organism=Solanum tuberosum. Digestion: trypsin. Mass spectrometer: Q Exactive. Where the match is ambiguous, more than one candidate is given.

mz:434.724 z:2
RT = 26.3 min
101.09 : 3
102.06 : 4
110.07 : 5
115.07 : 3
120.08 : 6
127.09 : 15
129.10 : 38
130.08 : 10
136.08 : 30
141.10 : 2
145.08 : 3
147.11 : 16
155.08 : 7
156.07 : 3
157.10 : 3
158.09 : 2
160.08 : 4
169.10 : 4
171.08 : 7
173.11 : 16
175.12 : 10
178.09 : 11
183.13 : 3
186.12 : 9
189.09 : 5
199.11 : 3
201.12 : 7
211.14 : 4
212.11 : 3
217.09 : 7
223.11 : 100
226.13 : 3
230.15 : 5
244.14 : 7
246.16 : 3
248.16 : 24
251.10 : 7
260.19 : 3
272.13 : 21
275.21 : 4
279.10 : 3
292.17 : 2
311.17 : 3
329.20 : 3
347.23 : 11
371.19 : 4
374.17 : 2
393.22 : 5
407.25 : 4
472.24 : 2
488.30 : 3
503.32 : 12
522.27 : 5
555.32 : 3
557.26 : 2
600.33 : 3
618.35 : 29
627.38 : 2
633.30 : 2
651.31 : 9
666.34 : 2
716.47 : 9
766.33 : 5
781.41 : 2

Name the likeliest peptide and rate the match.
SYDGVVTK, 99%

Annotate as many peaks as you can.
147.11 = y1+ +K, 248.16 = y2+ +T, 347.23 = y3+ +V, 503.32 = y5+ +GV, 618.35 = y6+ +D, 781.41 = y7+ +Y, 251.10 = b2+ +SY, 230.15 = y2-H2O+, 600.33 = y6-H2O+, 223.11 = a2+, 279.10 = internal YD, 371.19 = internal DGVV, 136.08 = immonium Y

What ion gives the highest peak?
The peak at m/z 223.11 is assigned to a2+, which represents the first 2 residues (SY), charge 1+, minus CO.

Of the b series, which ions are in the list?
b2.